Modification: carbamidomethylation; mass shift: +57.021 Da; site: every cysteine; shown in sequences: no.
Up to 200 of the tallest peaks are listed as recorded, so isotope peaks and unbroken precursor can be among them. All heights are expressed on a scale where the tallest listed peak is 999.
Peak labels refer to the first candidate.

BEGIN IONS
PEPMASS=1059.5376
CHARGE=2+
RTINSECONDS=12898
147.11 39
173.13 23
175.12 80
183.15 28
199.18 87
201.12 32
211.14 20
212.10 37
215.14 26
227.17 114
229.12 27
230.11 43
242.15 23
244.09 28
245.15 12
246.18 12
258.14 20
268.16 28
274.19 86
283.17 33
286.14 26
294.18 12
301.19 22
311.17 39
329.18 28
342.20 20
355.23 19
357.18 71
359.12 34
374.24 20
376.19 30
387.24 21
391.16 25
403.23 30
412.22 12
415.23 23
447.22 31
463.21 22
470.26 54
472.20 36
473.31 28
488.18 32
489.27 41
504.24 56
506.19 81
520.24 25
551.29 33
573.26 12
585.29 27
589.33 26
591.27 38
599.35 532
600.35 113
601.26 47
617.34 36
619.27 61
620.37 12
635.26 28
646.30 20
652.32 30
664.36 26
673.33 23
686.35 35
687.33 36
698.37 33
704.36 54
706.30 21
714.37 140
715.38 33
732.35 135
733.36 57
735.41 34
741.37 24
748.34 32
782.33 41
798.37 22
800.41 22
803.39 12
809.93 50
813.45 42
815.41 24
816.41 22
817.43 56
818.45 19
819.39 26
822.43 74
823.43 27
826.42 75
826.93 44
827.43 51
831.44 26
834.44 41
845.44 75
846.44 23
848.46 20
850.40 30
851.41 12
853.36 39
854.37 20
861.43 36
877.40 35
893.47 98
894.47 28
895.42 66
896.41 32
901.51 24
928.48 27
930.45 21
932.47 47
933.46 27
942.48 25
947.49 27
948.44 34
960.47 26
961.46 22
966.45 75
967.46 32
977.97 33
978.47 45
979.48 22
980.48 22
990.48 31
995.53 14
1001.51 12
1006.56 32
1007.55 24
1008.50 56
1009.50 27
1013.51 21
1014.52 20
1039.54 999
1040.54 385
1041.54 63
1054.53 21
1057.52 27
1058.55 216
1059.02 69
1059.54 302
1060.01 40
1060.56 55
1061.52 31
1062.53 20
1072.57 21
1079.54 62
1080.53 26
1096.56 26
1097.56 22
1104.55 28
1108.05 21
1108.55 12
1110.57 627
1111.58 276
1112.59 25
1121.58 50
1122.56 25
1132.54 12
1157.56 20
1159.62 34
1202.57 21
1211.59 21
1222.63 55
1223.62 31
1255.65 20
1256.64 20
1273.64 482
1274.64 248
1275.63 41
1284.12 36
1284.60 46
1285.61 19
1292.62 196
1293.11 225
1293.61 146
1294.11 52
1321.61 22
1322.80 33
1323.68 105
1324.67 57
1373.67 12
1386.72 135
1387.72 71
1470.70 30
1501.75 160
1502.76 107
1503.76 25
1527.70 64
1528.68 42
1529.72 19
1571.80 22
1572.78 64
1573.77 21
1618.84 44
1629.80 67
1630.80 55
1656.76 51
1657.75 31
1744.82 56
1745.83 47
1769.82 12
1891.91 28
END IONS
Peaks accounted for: 175.12 y1, 199.18 a2, 201.12 internal DL-CO, 227.17 b2, 229.12 internal DL, 244.09 internal DGA, 274.19 y2, 357.18 internal GADL, 359.12 internal DGAD, 374.24 b3, 376.19 internal LFD, 391.16 internal FDGA, 403.23 y3, 463.21 internal ADLY, 489.27 b4, 599.35 y5, 600.35 y5 iso1, 732.35 b7, 733.36 b7 iso1, 813.45 y7, 815.41 y15(2+), 845.44 b8, 846.44 b8 iso1, 942.48 y8, 1008.50 b9, 1009.50 b9 iso1, 1039.54 y9, 1040.54 y9 iso1, 1041.54 y9 iso2, 1059.54 parent(2+), 1061.52 b10-H2O, 1062.53 b10-H2O iso1, 1079.54 b10, 1080.53 b10 iso1, 1110.57 y10, 1111.58 y10 iso1, 1112.59 y10 iso2, 1273.64 y11, 1274.64 y11 iso1, 1386.72 y12, 1387.72 y12 iso1, 1501.75 y13, 1502.76 y13 iso1, 1503.76 y13 iso2, 1572.78 y14, 1629.80 y15, 1630.80 y15 iso1, 1744.82 y16, 1745.83 y16 iso1, 1891.91 y17
Peptide call: ILFDGADLYAPEVDPVEVR - 0.99
Modified residues: none
Precursor error: -3.5 ppm
Share of listed intensity explained: 52%
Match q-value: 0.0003
Measured neutral mass: 2117.061 Da
Order not shown by the fragments: V13-D14, P15-V16

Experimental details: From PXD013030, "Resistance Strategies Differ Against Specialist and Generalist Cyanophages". Sample conditions: organism: Synechococcus; treatment: cyanophage infection. Peptides were produced with trypsin as the protease. Instrument: Q Exactive (fragmentation by HCD).